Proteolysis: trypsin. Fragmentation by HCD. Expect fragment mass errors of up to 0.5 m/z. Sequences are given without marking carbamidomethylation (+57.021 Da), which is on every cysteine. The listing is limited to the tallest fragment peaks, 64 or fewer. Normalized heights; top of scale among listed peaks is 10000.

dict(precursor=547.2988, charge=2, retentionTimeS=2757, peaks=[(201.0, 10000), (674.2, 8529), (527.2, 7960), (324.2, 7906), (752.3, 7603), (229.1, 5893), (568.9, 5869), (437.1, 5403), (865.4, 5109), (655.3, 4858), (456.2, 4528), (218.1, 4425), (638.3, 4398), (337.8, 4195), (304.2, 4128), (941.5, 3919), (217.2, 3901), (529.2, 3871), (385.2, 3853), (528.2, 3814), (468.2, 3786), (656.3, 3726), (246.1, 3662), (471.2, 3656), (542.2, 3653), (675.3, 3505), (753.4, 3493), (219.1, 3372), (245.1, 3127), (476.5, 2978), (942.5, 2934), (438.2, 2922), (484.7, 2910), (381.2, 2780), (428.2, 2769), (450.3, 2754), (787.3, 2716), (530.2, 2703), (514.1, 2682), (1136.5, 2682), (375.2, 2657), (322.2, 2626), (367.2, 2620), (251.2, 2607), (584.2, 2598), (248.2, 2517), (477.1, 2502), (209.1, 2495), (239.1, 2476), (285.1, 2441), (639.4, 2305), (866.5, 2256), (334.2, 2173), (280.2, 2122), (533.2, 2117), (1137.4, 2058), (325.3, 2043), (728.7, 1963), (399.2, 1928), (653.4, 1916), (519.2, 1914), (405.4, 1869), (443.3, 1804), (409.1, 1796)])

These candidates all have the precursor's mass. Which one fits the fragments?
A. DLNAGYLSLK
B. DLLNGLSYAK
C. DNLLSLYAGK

B fits best. Number of matched b and y ions: 3 for A, 8 for B and 4 for C.

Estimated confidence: 99%
Peak assignments:
* 201.0 = a2
* 218.1 = y2
* 229.1 = b2
* 324.2 = b3-18
* 381.2 = y3
* 428.2 = a4
* 456.2 = b4
* 468.2 = y4
* 638.3 = y6
* 639.4 = y6 isotope
* 752.3 = y7
* 753.4 = y7 isotope
* 865.4 = y8
* 866.5 = y8 isotope